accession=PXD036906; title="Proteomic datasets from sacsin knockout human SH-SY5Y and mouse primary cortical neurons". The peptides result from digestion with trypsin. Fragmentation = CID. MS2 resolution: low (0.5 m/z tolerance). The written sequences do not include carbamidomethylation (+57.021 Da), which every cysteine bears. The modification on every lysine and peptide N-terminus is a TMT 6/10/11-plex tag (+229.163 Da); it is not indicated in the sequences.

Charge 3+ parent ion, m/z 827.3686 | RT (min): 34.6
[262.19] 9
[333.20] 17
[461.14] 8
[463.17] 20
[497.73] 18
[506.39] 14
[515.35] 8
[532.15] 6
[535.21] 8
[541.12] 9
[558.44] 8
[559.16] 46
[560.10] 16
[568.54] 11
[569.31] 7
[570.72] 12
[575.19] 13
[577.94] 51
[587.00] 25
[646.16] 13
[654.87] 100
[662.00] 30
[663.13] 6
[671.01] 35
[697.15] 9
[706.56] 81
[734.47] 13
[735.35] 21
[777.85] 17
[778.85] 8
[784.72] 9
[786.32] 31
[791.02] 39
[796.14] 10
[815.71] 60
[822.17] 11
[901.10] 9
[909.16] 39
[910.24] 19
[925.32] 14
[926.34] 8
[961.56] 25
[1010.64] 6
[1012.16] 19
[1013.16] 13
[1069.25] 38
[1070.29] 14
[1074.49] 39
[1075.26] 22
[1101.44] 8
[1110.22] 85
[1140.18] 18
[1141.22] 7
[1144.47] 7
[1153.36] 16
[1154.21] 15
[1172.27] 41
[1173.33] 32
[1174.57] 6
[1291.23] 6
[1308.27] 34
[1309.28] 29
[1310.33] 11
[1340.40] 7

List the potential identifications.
{"AGGGSPPATSCPAACSCSNQASR": 0.99}

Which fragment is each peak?
y4 at 461.14, y5 at 575.19, y6 at 662.00, y7 at 822.17, y8 at 909.16, y9 at 1069.25, y9^2 at 535.21, y10 at 1140.18, y10^2 at 570.72, y12 at 1308.27, y12^2 at 654.87, y13^2 at 734.47, y18^2 at 961.56, b5 at 559.16, b9 at 925.32, b9^2 at 463.17, b10 at 1012.16, b11 at 1172.27, b11^2 at 587.00, b13 at 1340.40, b13^2 at 671.01, b14^2 at 706.56, b15^2 at 786.32, b19^2 at 1010.64, b20^2 at 1074.49, b21^2 at 1110.22, b22^2 at 1153.36, y12-NH3 at 1291.23, b5-H2O at 541.12, b14-H2O^2 at 697.15, a8 at 796.14, b5 iso1 at 560.10, y6 iso1 at 663.13, y8 iso1 at 910.24, b9 iso1 at 926.34, b10 iso1 at 1013.16, y9 iso1 at 1070.29, y10 iso1 at 1141.22, b11 iso1 at 1173.33, y12 iso1 at 1309.28

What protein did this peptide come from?
Leucine-rich repeat-containing protein 4B (Lrrc4b, P0C192), residues 49 to 71.

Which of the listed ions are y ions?
y4, y5, y6, y7, y8, y9, y10, y12, y13 and y18.